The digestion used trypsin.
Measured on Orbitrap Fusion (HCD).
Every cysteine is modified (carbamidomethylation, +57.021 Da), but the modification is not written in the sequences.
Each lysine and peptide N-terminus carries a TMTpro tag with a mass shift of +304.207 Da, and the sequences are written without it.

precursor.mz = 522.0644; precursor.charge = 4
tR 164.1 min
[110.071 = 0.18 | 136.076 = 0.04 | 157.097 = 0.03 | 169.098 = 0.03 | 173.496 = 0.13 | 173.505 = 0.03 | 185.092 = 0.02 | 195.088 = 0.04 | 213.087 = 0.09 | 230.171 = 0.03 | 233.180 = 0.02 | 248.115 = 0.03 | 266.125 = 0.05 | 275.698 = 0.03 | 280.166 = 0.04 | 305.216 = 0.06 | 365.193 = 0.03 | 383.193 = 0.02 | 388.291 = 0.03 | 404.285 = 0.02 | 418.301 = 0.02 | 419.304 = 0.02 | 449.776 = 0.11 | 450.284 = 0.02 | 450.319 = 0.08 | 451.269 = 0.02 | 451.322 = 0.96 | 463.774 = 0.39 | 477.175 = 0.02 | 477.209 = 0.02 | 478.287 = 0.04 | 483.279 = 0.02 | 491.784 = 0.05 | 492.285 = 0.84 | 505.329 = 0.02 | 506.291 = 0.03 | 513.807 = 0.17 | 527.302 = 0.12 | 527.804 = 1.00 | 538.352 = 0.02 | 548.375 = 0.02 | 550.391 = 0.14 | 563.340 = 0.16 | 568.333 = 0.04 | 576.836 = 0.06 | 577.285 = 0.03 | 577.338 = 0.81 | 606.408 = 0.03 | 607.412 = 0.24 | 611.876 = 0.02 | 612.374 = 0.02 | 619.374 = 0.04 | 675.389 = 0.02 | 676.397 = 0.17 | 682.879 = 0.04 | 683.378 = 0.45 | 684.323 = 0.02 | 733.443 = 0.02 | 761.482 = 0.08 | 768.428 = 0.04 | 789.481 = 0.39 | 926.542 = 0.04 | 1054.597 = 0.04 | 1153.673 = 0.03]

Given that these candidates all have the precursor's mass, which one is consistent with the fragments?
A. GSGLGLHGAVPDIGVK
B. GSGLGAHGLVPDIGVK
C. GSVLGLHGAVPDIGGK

Option A: GSGLGLHGAVPDIGVK. Count the b and y ions that match: 17 for A, 13 for B and 1 for C.

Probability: 99%
Peak annotations: 451.32 (y1) | 550.39 (y2) | 275.70 (y2²⁺) | 607.41 (y3) | 506.29 (b3) | 619.37 (b4) | 676.40 (b5) | 789.48 (b6) | 926.54 (b7) | 463.77 (b7²⁺) | 492.29 (b8²⁺) | 1054.60 (b9) | 527.80 (b9²⁺) | 1153.67 (b10) | 577.34 (b10²⁺) | 683.38 (b12²⁺) | 768.43 (b14²⁺) | 483.28 (b8-H2O²⁺) | 568.33 (b10-H2O²⁺) | 761.48 (a6) | 157.10 (internal-GV) | 185.09 (internal-PD-CO) | 195.09 (internal-HG) | 213.09 (internal-PD) | 266.13 (internal-HGA) | 365.19 (internal-GLHG) | 383.19 (internal-AVPD) | 110.07 (immonium H) | 305.22 (whole tag)